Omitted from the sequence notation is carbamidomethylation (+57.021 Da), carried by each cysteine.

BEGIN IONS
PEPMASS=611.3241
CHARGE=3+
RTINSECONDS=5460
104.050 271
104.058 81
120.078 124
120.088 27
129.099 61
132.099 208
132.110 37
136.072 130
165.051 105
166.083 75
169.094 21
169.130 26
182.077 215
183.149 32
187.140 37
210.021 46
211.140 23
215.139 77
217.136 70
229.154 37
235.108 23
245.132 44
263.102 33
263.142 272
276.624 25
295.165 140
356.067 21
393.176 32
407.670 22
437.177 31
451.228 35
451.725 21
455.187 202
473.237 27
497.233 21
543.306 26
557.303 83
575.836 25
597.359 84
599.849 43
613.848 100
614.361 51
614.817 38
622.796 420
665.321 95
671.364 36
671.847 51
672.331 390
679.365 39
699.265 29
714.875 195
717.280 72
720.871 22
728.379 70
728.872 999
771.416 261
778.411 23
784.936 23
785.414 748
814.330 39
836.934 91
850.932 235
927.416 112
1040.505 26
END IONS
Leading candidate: IDDVRTERGSDVIIML
Posterior probability: 90%
Other candidates: none
Theoretical neutral mass: 1830.9509 Da; Measured neutral mass: 1830.950 Da; Residues the ladder does not order: I1-D11
Assignments:
imm M: 104.050
y2-H2O: 245.132
y2: 263.142
b11++: 622.796
b12++: 672.331
b13++: 728.872
b14++: 785.414
b15++: 850.932

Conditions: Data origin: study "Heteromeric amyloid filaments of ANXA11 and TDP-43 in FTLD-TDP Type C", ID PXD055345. The material is from Homo sapiens. The sample: material: prefrontal cortex, sarkosyl-insoluble filament extract; clinical group: FTLD-TDP type C; extract: sarkosyl-insoluble, chymotrypsin digest; fraction: 2. The digest was prepared with chymotrypsin. Measured on Q Exactive Plus (HCD).